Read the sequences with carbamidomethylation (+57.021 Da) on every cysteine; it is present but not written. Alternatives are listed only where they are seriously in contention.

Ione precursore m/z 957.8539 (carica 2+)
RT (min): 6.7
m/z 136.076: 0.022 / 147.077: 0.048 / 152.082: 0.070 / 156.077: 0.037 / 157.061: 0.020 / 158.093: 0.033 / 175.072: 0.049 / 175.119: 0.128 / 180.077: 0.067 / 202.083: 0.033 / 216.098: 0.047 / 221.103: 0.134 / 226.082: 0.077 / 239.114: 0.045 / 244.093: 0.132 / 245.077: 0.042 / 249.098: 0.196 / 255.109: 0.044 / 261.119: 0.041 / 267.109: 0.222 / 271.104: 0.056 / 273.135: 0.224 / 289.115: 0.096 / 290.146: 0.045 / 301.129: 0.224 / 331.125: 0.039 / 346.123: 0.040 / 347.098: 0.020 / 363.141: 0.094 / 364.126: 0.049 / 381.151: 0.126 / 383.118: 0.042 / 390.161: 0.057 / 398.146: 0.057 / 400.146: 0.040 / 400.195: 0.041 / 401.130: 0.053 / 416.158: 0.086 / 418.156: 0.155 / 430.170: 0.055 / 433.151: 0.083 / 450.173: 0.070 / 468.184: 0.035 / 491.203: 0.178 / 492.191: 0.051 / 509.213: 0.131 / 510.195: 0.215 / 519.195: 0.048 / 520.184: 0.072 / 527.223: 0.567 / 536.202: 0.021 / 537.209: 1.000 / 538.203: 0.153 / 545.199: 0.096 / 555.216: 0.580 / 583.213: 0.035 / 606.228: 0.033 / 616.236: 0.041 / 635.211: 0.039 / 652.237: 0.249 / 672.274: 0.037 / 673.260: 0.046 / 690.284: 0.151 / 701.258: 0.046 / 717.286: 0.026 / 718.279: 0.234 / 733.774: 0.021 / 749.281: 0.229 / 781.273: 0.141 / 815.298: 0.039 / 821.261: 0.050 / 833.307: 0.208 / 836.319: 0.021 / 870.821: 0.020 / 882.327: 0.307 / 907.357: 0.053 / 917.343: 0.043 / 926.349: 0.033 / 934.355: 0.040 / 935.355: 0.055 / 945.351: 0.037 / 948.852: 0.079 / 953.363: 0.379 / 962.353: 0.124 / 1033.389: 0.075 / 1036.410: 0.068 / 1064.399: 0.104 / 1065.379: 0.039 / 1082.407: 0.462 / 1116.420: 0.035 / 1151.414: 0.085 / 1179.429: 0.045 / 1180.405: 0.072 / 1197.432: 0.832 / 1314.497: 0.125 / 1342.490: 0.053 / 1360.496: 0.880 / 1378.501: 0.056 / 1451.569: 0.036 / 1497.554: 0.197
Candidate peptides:
#1 SSNEHYDEATEDSCS(fo)R	90%
Modified residues: formylation on S15 | Monoisotopic mass: 1913.6970 Da | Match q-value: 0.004
Fragment annotation:
* 175.119 = y1+
* 290.146 = y2+
* 450.173 = y3+
* 537.209 = y4+
* 652.237 = y5+
* 781.273 = y6+
* 882.327 = y7+
* 953.363 = y8+
* 1082.407 = y9+
* 1197.432 = y10+
* 1360.496 = y11+
* 1497.554 = y12+
* 749.281 = y12++
* 870.821 = y14++
* 175.072 = b2+
* 289.115 = b3+
* 418.156 = b4+
* 555.216 = b5+
* 718.279 = b6+
* 833.307 = b7+
* 962.353 = b8+
* 1033.389 = b9+
* 1378.501 = b12+
* 158.093 = y1-NH3+
* 433.151 = y3-NH3+
* 519.195 = y4-H2O+
* 520.184 = y4-NH3+
* 635.211 = y5-NH3+
* 935.355 = y8-H2O+
* 468.184 = y8-H2O++
* 1064.399 = y9-H2O+
* 1065.379 = y9-NH3+
* 1179.429 = y10-H2O+
* 1180.405 = y10-NH3+
* 1342.490 = y11-H2O+
* 157.061 = b2-H2O+
* 271.104 = b3-H2O+
* 400.146 = b4-H2O+
* 401.130 = b4-NH3+
* 701.258 = b6-NH3+
* 815.298 = b7-H2O+
* 1116.420 = b10-H2O+
* 147.077 = a2+
* 261.119 = a3+
* 390.161 = a4+
* 527.223 = a5+
* 690.284 = a6+
* 934.355 = a8+
* 948.852 = parent-H2O++
* 202.083 = internal SN
* 216.098 = internal NE-CO
* 226.082 = internal NE-H2O
* 239.114 = internal EH-CO
* 244.093 = internal NE
* 245.077 = internal DE
* 249.098 = internal EH-H2O
* 267.109 = internal EH
* 273.135 = internal HY-CO
* 301.129 = internal HY
* 331.125 = internal SNE
* 346.123 = internal TED
* 363.141 = internal NEH-H2O
* 381.151 = internal NEH
* 416.158 = internal HYD
* 430.170 = internal EHY
* 545.199 = internal EHYD
* 136.076 = imm(Y)

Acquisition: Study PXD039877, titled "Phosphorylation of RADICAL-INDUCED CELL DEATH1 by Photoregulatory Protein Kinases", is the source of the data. Sample source (organism): Arabidopsis thaliana. The sample was digested using trypsin. These are HCD spectra acquired on Q Exactive HF.